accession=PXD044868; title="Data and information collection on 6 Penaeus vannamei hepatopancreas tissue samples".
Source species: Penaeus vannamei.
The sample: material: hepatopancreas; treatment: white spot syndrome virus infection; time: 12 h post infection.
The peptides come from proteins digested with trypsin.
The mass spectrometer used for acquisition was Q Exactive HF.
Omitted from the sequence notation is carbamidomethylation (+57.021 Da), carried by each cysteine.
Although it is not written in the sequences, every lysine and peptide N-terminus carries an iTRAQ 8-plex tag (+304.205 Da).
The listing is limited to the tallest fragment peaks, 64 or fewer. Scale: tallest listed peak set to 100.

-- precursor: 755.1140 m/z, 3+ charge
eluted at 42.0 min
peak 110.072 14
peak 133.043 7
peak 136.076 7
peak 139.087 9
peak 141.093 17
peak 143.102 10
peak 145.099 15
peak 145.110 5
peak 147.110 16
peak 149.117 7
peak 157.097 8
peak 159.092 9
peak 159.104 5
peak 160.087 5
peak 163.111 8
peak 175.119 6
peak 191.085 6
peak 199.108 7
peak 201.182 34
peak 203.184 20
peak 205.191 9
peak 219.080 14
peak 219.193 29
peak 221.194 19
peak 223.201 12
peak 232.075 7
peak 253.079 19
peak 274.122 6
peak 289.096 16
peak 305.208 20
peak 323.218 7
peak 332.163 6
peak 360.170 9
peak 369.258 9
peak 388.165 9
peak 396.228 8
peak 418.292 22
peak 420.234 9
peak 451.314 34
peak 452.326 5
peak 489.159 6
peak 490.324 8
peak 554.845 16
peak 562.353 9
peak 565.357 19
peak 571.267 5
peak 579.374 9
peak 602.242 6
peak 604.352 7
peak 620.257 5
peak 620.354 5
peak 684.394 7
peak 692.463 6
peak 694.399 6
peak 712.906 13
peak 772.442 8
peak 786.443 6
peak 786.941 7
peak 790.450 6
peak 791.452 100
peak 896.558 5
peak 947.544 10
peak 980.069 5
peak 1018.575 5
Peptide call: KLEEMQGFIQK (0.99)
Chemical formula: C81[13C]21H171N24[15N]3O27S
Monoisotopic mass: 2262.3174 Da
Error: +1.2 ppm
Bonds covered: 9 of 10
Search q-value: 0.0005
From protein: Laminin subunit alpha (C7M84_002668, A0A423TQC0)
Interpreted peaks:
b1(2+)	369.258
y1	451.314
b3(2+)	490.324
b4(2+)	554.845
y2-NH3	562.353
y2	579.374
b5(2+)	620.354
b6(2+)	684.394
y3	692.463
b7(2+)	712.906
b8(2+)	786.443
b8(2+) 13C	786.941
y5	896.558